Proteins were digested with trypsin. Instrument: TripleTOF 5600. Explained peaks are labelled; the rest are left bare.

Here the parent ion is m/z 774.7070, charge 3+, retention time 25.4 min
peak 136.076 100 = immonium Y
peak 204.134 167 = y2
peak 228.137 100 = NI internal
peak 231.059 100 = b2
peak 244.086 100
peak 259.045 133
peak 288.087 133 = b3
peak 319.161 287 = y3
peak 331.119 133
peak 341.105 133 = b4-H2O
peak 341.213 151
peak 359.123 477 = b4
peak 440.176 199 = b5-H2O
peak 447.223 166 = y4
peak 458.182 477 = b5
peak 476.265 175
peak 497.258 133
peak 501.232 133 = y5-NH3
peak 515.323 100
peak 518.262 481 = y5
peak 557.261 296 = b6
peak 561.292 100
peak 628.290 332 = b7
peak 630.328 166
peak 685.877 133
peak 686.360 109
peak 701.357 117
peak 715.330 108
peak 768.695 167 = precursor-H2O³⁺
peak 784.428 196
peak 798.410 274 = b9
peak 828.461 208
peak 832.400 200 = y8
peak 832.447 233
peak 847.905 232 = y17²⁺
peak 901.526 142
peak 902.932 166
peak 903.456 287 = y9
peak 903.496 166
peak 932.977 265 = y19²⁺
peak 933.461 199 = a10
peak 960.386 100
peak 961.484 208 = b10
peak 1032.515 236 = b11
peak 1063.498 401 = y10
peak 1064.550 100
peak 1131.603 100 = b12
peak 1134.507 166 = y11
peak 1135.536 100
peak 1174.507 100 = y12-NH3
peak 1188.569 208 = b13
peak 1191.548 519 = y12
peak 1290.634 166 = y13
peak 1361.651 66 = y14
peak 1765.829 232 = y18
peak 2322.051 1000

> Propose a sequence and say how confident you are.
DDGAVVAGLYAVGAC(+57.02)ASNIAQDGK
Probability: 0.99

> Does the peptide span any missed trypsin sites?
None were missed.